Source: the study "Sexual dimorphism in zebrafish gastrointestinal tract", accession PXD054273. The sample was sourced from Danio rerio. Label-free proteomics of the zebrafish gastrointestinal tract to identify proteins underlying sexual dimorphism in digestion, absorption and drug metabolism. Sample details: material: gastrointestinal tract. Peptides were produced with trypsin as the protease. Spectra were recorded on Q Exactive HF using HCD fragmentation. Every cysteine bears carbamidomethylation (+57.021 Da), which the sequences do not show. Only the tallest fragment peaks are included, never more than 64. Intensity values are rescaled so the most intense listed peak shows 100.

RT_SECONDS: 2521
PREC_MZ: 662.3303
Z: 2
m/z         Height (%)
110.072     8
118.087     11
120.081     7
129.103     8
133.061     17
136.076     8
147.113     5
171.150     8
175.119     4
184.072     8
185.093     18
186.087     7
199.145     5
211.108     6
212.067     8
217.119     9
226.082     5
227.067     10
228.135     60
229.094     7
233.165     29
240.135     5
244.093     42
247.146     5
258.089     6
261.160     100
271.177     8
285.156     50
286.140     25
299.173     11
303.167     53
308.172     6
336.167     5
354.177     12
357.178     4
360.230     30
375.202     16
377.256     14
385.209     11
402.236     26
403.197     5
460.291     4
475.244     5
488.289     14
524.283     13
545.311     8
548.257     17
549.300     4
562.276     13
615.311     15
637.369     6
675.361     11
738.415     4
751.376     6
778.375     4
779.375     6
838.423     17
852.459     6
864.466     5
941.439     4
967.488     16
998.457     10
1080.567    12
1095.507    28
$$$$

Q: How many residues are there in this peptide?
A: Its length is 12 residues.

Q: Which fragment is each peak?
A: 217.119 = y_2+ +PT | 354.177 = y_3+ +H | 524.283 = y_5+ +GI | 637.369 = y_6+ +I | 738.415 = y_7+ +T | 852.459 = y_8+ +N | 967.488 = y_9+ +D | 1080.567 = y_10+ +L | 244.093 = b_2+ +DQ | 357.178 = b_3+ +L | 336.167 = y_3-H2O+ | 475.244 = y_9-H2O++ | 226.082 = b_2-H2O+ | 227.067 = b_2-NH3+ | 110.072 = imm H

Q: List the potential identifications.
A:
1. DQLDNTIGIHPT, near certain, 99%

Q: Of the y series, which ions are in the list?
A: y2, y3, y5, y6, y7, y8, y9 and y10.

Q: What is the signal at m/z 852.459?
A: The signal at m/z 852.459 is annotated y_8+: the last 8 residues (NTIGIHPT), charge 1+.